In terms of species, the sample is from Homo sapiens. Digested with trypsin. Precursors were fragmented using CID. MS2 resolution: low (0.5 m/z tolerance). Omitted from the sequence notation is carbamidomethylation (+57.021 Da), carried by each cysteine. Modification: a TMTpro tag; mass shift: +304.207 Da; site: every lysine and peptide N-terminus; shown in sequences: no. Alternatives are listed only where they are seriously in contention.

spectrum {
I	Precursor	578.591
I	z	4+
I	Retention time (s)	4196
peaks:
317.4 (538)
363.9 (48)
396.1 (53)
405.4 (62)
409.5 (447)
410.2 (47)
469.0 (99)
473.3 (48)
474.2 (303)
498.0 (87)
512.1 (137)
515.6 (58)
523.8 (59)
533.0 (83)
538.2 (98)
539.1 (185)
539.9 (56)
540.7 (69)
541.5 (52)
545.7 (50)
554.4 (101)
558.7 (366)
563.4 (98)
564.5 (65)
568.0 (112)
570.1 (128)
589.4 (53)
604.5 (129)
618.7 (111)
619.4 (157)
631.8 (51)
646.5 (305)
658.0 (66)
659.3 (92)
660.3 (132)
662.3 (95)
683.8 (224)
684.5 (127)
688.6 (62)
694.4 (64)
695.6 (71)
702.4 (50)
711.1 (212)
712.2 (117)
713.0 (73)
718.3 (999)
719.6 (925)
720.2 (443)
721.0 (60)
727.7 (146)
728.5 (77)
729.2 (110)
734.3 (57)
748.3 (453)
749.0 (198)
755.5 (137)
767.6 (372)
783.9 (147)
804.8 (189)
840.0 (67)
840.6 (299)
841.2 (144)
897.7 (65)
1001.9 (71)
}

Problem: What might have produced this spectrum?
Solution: RGDIFTLEEELPKR [99%]

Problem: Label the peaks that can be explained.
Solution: 317.4 = b3^2, 409.5 = y4^2, 498.0 = b6^2, 554.4 = b7^2, 589.4 = y2-H2O, 618.7 = b8^2, 659.3 = y8^2, 683.8 = b9^2, 748.3 = b10^2, 783.9 = y10^2, 804.8 = b11^2, 840.0 = y11^2, 897.7 = y12^2

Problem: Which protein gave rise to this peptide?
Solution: Lysine-specific demethylase 4B (KDM4B, O94953), residues 1020 to 1033.

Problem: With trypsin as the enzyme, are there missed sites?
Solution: It contains 2, located after R1 and K13.

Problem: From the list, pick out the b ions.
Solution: b3, b6, b7, b8, b9, b10 and b11.

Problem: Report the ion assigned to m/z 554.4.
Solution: mz=554.4; ion=b7^2; description=the first 7 residues (RGDIFTL), charge 2+